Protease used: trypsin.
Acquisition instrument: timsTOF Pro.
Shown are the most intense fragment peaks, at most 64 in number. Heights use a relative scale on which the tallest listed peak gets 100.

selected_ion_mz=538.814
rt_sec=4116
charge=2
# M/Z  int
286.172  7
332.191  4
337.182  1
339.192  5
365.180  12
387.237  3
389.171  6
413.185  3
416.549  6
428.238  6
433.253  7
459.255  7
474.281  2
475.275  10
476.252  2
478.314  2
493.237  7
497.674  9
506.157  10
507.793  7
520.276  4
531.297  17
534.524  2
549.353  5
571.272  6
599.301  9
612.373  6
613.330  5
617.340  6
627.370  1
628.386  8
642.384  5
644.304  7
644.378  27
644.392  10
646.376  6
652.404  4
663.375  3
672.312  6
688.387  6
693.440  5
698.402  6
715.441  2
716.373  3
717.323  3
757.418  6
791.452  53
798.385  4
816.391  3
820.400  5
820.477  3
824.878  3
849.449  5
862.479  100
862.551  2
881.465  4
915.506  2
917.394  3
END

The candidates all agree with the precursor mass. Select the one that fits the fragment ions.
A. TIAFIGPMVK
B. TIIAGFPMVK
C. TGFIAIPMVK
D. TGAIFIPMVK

A

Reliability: 99%
Identified fragments:
y4: 474.28
y5: 531.30
y6: 644.38
y7: 791.45
y8: 862.48
b3: 286.17